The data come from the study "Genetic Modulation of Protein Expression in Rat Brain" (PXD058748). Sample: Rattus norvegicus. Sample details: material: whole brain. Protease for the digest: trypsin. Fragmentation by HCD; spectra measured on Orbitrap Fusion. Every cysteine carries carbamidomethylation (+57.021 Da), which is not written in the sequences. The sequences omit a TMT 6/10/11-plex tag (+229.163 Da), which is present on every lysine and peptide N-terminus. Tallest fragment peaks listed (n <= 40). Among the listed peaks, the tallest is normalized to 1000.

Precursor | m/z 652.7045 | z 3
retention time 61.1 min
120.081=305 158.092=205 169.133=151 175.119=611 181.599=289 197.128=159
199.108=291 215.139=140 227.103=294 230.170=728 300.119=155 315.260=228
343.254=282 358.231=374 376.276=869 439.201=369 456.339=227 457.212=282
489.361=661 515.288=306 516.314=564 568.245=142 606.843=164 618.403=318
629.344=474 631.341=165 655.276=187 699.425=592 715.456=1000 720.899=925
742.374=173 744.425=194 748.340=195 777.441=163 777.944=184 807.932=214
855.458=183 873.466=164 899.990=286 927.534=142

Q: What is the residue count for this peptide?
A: 14 residues.

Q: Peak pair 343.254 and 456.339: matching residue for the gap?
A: A difference of 113.085 is observed; it matches leucine or isoleucine (L/I), residue mass 113.084.

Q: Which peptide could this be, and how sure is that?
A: ILQDIDRELDLVER
Est. probability: 99%

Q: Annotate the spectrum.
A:
158.092  y1-NH3+
175.119  y1+
230.170  tag ion
315.260  a1+
343.254  b1+
456.339  b2+
515.288  y8++
516.314  y4+
606.843  b8++
629.344  y10++
631.341  y5+
699.425  b4+
720.899  b10++
742.374  y12-NH3++
744.425  y6+
777.441  b11++
777.944  b11++ isotope
855.458  y7-H2O+
873.466  y7+
927.534  b6+